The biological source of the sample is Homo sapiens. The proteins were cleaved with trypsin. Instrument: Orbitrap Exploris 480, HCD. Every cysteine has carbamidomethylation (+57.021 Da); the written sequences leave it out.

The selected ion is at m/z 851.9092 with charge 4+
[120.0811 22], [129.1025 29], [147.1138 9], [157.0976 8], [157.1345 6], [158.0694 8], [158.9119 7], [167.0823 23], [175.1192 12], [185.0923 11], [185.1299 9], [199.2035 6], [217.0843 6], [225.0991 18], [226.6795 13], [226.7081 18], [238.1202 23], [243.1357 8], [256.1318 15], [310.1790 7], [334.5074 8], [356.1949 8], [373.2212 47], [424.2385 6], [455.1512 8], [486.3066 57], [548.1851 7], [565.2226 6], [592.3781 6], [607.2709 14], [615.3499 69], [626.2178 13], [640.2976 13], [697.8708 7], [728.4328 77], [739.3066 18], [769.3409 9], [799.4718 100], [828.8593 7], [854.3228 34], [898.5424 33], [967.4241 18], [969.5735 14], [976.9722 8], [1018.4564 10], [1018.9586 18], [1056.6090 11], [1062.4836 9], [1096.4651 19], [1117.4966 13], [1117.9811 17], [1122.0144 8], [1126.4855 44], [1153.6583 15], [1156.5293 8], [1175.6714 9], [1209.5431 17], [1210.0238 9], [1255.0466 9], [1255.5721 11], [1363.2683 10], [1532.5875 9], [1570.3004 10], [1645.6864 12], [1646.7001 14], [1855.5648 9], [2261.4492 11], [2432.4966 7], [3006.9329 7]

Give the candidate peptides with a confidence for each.
SHDDGNIDLESDSFLKFDSEPSAVALELPTR
Est. probability: 99%

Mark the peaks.
| m/z | ion |
|---|---|
| 120.0811 | Imm-F |
| 157.0976 | int(PS-CO) |
| 157.1345 | int(AL-CO) |
| 167.0823 | int(PS-H2O) |
| 175.1192 | y1 |
| 185.0923 | int(PS) |
| 185.1299 | int(AL) |
| 217.0843 | int(ES) |
| 225.0991 | b2 |
| 238.1202 | int(PSA-H2O) |
| 243.1357 | int(LE) |
| 256.1318 | int(PSA) |
| 356.1949 | y3-NH3 |
| 373.2212 | y3 |
| 455.1512 | b4 |
| 486.3066 | y4 |
| 615.3499 | y5 |
| 626.2178 | b6 |
| 728.4328 | y6 |
| 739.3066 | b7 |
| 799.4718 | y7 |
| 854.3228 | b8 |
| 898.5424 | y8 |
| 967.4241 | b9 |
| 969.5735 | y9 |
| 1018.4564 | b18 2+ |
| 1018.9586 | b18 2+ iso1 |
| 1056.6090 | y10 |
| 1096.4651 | b10 |
| 1117.4966 | b20-H2O 2+ |
| 1117.9811 | b20-NH3 2+ |
| 1126.4855 | b20 2+ |
| 1153.6583 | y11 |
| 1209.5431 | b22-H2O 2+ |
| 1210.0238 | b22-NH3 2+ |
| 1645.6864 | b15 |
| 1646.7001 | b15 iso1 |

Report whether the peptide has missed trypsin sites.
The count is 1, after K16.

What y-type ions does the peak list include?
y1, y3, y4, y5, y6, y7, y8, y9, y10 and y11.

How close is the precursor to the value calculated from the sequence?
The m/z should be 851.9087 in theory, so the error is +0.6 ppm.

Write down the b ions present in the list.
b2, b4, b6, b7, b8, b9, b10, b15, b18 and b20.